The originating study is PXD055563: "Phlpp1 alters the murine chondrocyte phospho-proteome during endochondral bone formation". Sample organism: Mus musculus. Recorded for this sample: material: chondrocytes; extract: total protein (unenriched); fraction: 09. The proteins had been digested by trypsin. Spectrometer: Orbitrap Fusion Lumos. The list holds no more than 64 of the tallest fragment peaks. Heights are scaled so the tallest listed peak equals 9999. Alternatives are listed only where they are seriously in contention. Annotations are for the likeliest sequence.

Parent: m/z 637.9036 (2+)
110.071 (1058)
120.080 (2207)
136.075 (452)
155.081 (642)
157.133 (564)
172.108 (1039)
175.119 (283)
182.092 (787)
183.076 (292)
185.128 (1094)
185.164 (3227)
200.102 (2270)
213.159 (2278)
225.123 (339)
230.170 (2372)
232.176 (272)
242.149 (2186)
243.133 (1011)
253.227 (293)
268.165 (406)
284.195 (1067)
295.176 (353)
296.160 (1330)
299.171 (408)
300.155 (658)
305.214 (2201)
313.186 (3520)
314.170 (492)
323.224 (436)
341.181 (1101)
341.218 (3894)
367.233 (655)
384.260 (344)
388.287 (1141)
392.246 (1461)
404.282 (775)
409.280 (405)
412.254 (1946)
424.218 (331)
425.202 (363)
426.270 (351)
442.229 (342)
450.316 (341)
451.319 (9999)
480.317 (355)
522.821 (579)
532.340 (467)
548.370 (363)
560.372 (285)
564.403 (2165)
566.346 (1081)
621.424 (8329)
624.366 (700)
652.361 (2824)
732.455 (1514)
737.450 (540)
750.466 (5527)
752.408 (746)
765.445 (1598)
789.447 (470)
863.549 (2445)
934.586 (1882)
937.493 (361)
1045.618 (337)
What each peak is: {"451.319": "y1 +K[TMTpro]", "564.403": "y2 +L", "621.424": "y3 +G", "750.466": "y4 +E", "863.549": "y5 +L", "934.586": "y6 +A", "213.159": "b2 +VL", "341.218": "b3 +Q", "412.254": "b4 +A", "732.455": "y4-H2O", "1045.618": "y7-NH3", "522.821": "y7-H2O 2+", "185.164": "a2", "384.260": "a4", "157.133": "int(AL-CO)", "172.108": "int(QA-CO)", "185.128": "int(AL)", "200.102": "int(QA)", "225.123": "int(LE-H2O)", "242.149": "int(LQ)", "243.133": "int(LE)", "296.160": "int(ALE-H2O)", "300.155": "int(LEG)", "313.186": "int(LQA)", "314.170": "int(ALE)", "426.270": "int(LQAL)", "442.229": "int(QALE)", "305.214": "whole tag"}
Rank 1: VLQALEGLK[TMTpro]
Probability: 99%
Modifications: a TMTpro tag on K9 | Chemical formula: C52[13C]7H104N12[15N]2O16 | Theoretical neutral mass: 1273.7930 Da | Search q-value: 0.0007 | From protein: Small ribosomal subunit protein eS19 (Rps19, Q9CZX8) | Location: 103-111 | Taxon: Mus musculus | Precursor neutral mass: 1273.793 Da | Stretches of unproven order: V1-L2